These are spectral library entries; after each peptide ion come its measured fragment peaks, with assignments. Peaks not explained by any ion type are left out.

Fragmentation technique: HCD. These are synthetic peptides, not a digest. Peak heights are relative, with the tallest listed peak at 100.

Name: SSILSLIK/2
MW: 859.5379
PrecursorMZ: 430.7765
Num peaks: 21
129.102 15 y1-18
130.086 8 y1-17
147.076 40 a2
147.113 25 y1
173.129 15 internal SI-28
175.071 38 b2
199.181 37 internal IL-28
201.123 31 internal SI
227.175 13 internal IL
260.196 21 y2
270.145 37 b3-18
288.157 11 b3
296.196 11 internal SIL-18
314.208 12 internal SIL
343.745 7 y6(2+)
421.773 15 precursor-18(2+)
427.293 8 internal ILSL
460.313 53 y4
573.396 100 y5
686.481 72 y6
773.512 20 y7
Match confidence: near certain